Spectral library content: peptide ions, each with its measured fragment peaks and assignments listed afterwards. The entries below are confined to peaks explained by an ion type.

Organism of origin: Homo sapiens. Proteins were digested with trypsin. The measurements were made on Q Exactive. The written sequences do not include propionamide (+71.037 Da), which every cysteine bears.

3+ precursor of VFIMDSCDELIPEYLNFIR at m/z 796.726
72.081  7 V immonium
84.045  2 E-H2O immonium
86.097  100 L/I immonium
88.040  1 D immonium
102.055  5 E immonium
104.053  1 M immonium
120.081  7 F immonium
136.076  5 Y immonium
175.119  3 y1
199.108  9 internal PE-CO
219.149  6 a2
227.102  14 internal PE
245.076  2 internal DE
247.144  10 b2
288.203  1 y2
360.227  4 b3
390.166  3 internal PEY
391.200  3 internal YLN
435.270  1 y3
549.314  5 y4
662.398  4 y5
825.462  7 y6
954.505  1 y7
1033.549  1 y8-H2O
1051.557  4 y8
Match confidence: near certain